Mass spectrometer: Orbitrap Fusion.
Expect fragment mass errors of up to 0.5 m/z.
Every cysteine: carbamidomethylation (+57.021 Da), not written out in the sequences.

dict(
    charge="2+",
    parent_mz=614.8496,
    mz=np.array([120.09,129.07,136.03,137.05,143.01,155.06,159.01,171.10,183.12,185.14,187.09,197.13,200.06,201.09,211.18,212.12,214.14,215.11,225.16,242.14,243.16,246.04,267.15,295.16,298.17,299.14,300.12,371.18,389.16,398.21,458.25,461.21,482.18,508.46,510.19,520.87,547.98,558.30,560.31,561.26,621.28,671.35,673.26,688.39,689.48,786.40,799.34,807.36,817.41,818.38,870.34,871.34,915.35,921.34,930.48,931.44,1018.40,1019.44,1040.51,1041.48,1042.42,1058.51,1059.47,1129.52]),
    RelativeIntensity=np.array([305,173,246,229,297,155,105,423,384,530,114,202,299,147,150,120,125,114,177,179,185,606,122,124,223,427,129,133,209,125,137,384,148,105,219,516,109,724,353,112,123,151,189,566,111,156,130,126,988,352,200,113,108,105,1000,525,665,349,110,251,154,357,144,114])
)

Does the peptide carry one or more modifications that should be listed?
Yes. Mods: a heavy SILAC label on R10.

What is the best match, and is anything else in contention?
1. VAQLEQVYIR[Label:13C(6)15N(4)] (prob. 0.99)

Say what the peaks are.
| m/z | ion |
|---|---|
| 930.48 | y(7) |
| 817.41 | y(6) |
| 688.39 | y(5) |
| 185.14 | y(1) |
| 299.14 | b(3) |
| 171.10 | b(2) |
| 461.21 | y(3) |
| 1058.51 | y(8) |
| 560.31 | y(4) |
| 818.38 | y(6) 13C |
| 143.01 | a(2) |
| 1041.48 | y(8)-NH3 |
| 136.03 | imm(Y) |
| 298.17 | y(2) |
| 1042.42 | y(8)-NH3 13C |
| 671.35 | y(5)-NH3 |
| 1059.47 | y(8) 13C |
| 1129.52 | y(9) |
| 561.26 | y(4) 13C |
| 689.48 | y(5) 13C |
| 1040.51 | y(8)-H2O |

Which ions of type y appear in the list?
y1, y2, y3, y4, y5, y6, y7, y8 and y9.